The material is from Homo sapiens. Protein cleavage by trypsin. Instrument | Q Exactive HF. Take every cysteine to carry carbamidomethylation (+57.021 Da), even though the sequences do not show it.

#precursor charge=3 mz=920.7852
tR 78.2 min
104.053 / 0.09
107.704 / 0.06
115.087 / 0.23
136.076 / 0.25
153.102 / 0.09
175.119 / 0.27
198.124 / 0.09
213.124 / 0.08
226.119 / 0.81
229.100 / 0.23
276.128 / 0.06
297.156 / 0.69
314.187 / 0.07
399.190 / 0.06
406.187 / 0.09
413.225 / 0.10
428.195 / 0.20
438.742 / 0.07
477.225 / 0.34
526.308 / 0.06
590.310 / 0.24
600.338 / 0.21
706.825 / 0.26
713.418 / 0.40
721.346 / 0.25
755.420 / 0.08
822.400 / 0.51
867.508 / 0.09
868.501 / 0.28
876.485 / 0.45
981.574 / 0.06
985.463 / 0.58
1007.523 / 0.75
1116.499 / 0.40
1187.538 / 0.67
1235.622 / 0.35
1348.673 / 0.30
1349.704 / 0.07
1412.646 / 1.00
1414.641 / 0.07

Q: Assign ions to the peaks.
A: 175.119 [y1]; 406.187 [y3]; 477.225 [y4]; 590.310 [y5]; 721.346 [y6]; 822.400 [y7]; 985.463 [y8]; 1116.499 [y9]; 1187.538 [y10]; 1412.646 [y12]; 706.825 [y12^2]; 600.338 [b6]; 713.418 [b7]; 876.485 [b8]; 438.742 [b8^2]; 1007.523 [b9]; 1235.622 [b11]; 198.124 [internal-PQ-CO]; 226.119 [internal-PQ]; 229.100 [internal-MP]; 297.156 [internal-PQA]; 428.195 [internal-PQAM]; 104.053 [imm M]; 136.076 [imm Y]

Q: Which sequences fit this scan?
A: KGDTVVIYMPMIPQAMYTMLACAR
How sure: 0.99

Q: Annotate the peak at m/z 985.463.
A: It is y8 at m/z 985.463: the last 8 residues (YTMLACAR), charge 1+.

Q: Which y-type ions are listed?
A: y1, y3, y4, y5, y6, y7, y8, y9, y10 and y12.